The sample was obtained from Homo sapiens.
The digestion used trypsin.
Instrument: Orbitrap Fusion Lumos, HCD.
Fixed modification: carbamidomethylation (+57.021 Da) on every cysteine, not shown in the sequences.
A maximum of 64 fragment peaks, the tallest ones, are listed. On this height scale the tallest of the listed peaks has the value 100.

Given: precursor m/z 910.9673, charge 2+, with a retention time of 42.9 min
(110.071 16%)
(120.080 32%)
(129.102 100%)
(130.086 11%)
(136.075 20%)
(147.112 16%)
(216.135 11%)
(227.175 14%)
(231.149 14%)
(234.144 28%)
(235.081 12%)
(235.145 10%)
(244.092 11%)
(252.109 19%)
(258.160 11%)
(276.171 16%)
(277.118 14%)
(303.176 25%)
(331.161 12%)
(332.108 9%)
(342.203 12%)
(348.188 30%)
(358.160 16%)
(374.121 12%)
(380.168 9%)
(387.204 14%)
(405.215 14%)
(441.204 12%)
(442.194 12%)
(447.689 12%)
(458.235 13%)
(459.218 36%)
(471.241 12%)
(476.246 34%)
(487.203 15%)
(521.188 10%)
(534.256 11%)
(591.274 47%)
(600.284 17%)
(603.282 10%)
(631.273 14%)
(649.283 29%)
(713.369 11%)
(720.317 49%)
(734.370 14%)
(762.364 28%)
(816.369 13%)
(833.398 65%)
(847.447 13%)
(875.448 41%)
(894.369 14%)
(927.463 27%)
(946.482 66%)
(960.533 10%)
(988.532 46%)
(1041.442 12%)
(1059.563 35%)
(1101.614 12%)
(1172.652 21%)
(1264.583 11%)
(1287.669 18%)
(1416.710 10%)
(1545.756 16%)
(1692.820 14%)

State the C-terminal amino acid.
It is lysine (K).

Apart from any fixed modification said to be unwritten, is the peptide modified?
No, nothing to report.

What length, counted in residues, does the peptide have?
The peptide is 15 residues long.

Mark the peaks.
imm(F) (120.080); y1-H2O (129.102); y1-NH3 (130.086); y1 (147.112); y2-H2O (216.135); internal LL (227.175); y2 (234.144); y2 isotope (235.145); internal DQ (244.092); b2-H2O (258.160); b2 (276.171); internal FE (277.118); y3-NH3 (331.161); internal DLL (342.203); y3 (348.188); internal EDL (358.160); internal EED (374.121); b3-H2O (387.204); b3 (405.215); y4-H2O (458.235); y4-NH3 (459.218); internal EDLL (471.241); y4 (476.246); internal EEDL (487.203); internal FEED (521.188); b4 (534.256); y5 (591.274); b5-H2O (631.273); b5 (649.283); y6 (720.317); a6 (734.370); b6 (762.364); y7-NH3 (816.369); y7 (833.398); b7 (875.448); y8 (946.482); a8 (960.533); b8 (988.532); y9 (1059.563); b9 (1101.614); y10 (1172.652); y11 (1287.669); y12 (1416.710); y13 (1545.756); y14 (1692.820)

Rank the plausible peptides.
KFEEDLLLLEDQNSK (almost certain)

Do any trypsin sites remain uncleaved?
n = 1; after K1.

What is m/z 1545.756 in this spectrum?
m/z 1545.756 is y13: the last 13 residues (EEDLLLLEDQNSK), charge 1+.